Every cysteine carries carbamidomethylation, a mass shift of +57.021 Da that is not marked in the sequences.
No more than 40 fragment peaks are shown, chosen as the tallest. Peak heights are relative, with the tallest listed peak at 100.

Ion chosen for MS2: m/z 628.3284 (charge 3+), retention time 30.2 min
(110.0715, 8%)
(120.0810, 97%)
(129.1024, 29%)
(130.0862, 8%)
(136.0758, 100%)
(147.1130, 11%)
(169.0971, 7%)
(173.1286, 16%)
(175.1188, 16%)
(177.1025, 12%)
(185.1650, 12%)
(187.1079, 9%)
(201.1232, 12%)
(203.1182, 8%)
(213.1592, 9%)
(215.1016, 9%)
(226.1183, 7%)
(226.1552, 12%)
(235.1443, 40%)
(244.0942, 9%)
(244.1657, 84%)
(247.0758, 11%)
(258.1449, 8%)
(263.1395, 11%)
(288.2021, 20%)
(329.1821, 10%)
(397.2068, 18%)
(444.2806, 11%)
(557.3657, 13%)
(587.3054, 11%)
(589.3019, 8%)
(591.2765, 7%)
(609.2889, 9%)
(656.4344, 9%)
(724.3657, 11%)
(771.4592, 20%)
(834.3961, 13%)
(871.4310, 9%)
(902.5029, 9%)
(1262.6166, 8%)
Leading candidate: TDKTYPAGFMDVISIPK (confidence 0.99)
PTMs: none | Formula: C86H135N19O26S | Calculated monoisotopic mass: 1881.9546 Da | Precursor error: +4.6 ppm | Explained intensity: 71% | Bond coverage: 9 of 16 | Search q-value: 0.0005 | Neutral mass: 1881.963 Da | Stretches of unproven order: T1-Y5, P6-G8, S14-I15
Ion assignments:
| m/z | ion |
|---|---|
| 147.1130 | y1 |
| 244.1657 | y2 |
| 444.2806 | y4 |
| 557.3657 | y5 |
| 656.4344 | y6 |
| 771.4592 | y7 |
| 902.5029 | y8 |
| 609.2889 | b5 |
| 834.3961 | b8 |
| 129.1024 | y1-H2O |
| 130.0862 | y1-NH3 |
| 226.1552 | y2-H2O |
| 215.1016 | b4-NH3^2+ |
| 591.2765 | b5-H2O |
| 169.0971 | int(PA) |
| 173.1286 | int(IS-CO) |
| 185.1650 | int(VI-CO) |
| 201.1232 | int(IS) |
| 213.1592 | int(VI) |
| 226.1183 | int(PAG) |
| 247.0758 | int(MD) |
| 120.0810 | imm F |
| 136.0758 | imm Y |

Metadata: The protease used was trypsin. MS used: Q Exactive.